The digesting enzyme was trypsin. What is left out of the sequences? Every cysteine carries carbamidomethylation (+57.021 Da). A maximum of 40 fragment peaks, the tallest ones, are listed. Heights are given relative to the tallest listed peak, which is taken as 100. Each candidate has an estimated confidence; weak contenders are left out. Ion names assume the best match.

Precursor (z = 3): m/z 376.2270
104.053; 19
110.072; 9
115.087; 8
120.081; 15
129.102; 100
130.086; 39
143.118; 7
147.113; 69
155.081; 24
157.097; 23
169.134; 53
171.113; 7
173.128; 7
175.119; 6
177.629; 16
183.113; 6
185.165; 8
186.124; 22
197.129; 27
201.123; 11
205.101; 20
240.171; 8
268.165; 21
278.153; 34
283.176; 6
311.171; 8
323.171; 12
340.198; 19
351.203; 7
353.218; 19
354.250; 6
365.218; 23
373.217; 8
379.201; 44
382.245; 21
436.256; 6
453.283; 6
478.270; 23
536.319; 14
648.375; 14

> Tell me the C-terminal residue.
That is lysine (K).

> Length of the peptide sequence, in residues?
Length: 11 residues.

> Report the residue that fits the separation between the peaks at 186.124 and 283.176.
Gap of 97.052 observed, consistent with residue mass 97.053 for proline (P).

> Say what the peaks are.
y1-H2O = 129.10, y1 = 147.11, int. PV-CO = 169.13, y3 = 379.20, y1-NH3 = 130.09, y2 = 278.15, int. PV = 197.13, int. PG = 155.08, b4-NH3 = 365.22, y4 = 478.27, b2 = 186.12, b4 = 382.25, int. PGL = 268.17, imm M = 104.05, b6 = 536.32, y6 = 648.38, int. VT = 201.12, y7(2+) = 373.22, int. PVPG = 351.20, int. VT-CO = 173.13, int. GL-CO = 143.12, int. GL = 171.11, b4-NH3(2+) = 183.11, b3 = 283.18, a4 = 354.25

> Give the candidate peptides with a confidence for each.
GKPVPGLVTMK
Est. probability: 99%
Lower-ranked matches: none

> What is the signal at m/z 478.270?
m/z 478.270 represents y4, namely the last 4 residues (VTMK), charge 1+.

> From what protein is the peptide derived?
Alpha-1-macroglobulin (A1m, Q63041), residues 255 to 265; number of other genes with the same peptide: 1.

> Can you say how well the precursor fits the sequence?
Expected m/z 376.2266; deviation +1.0 ppm.

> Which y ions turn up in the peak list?
y1, y2, y3, y4, y6 and y7.